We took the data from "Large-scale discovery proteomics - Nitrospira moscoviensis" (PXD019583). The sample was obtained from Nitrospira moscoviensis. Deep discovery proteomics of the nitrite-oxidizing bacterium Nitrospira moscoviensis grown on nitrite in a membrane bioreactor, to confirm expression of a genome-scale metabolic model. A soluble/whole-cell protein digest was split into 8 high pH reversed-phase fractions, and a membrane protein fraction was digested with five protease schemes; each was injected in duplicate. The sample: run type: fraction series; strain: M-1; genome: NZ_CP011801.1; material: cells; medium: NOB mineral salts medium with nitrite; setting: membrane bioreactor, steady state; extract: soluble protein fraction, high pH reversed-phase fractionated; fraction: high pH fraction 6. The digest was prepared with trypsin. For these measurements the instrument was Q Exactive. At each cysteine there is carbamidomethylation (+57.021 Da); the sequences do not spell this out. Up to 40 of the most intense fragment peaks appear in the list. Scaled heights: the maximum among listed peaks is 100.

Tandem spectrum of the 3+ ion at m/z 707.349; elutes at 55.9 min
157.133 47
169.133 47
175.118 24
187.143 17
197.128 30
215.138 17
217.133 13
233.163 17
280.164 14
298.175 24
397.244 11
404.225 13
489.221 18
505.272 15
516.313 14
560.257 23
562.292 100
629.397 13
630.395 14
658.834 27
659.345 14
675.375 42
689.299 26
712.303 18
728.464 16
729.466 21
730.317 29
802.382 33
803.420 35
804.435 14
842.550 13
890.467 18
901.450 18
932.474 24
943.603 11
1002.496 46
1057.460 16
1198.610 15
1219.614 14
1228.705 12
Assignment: MTTTHSAPFTLEQIGTGTAR
Certainty: 90%
Alternative assignments: none
Molecular formula: C90H146N26O31S; Calculated mass: 2119.0368 Da; Bonds covered: 7 of 19; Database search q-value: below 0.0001; Protein's organism: Nitrospira moscoviensis; Measured neutral mass: 2119.025 Da; Order not shown by the fragments: M1-A7, P8-L11, E12-Q13, G17-A19
Fragment ions: y1 175.12 | y4 404.23 | y5 505.27 | y6 562.29 | y7 675.38 | y9 932.47 | b7 730.32 | b7-H2O 712.30
Probably mixed in: LTPVTVIEAGPCR/2 at m/z 706.88, with b2 215.14 | y4 489.22 | y5 560.26 | y6 689.30 | y7 802.38 | y8 901.45 | y9 1002.50